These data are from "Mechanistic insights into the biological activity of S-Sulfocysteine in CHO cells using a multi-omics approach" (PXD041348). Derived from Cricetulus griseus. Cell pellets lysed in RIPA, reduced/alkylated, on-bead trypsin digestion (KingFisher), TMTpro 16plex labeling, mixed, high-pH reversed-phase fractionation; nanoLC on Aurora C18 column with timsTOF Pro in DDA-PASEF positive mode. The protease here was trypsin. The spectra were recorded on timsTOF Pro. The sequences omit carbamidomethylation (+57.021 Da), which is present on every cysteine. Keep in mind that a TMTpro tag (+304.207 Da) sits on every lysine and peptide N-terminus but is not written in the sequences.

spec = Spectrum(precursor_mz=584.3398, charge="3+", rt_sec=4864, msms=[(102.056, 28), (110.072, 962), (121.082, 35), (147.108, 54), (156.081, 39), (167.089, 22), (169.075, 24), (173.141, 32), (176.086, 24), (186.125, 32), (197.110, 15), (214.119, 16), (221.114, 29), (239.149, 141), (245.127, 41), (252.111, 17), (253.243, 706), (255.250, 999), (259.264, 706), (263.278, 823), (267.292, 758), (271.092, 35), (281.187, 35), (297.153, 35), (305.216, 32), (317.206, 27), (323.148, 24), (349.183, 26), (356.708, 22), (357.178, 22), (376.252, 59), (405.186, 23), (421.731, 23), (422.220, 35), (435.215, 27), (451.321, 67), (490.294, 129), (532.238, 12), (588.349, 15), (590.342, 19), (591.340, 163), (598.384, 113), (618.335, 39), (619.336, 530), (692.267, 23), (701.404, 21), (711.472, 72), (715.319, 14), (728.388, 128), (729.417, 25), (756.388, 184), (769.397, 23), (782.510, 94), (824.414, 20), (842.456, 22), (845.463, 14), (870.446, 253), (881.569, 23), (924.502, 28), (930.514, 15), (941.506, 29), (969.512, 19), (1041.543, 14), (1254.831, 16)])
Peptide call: ANEHNVALFK
Probability: 99%
Mods: only the fixed ones
Chemical formula: C67[13C]14H129N17[15N]4O21
Calculated monoisotopic mass: 1750.0023 Da
Error: -2.7 ppm
Bond coverage: 9 of 9
Measured neutral mass: 1749.998 Da
Cleavage: one end was not made by the enzyme
Order not shown by the fragments: none
Matched peaks:
451.32  y1 +K
598.38  y2 +F
711.47  y3 +L
782.51  y4 +A
881.57  y5 +V
376.25  b1 +A
490.29  b2 +N
619.34  b3 +E
756.39  b4 +H
870.45  b5 +N
969.51  b6 +V
591.34  a3
941.51  a6
102.06  immonium E
110.07  immonium H
305.22  intact tag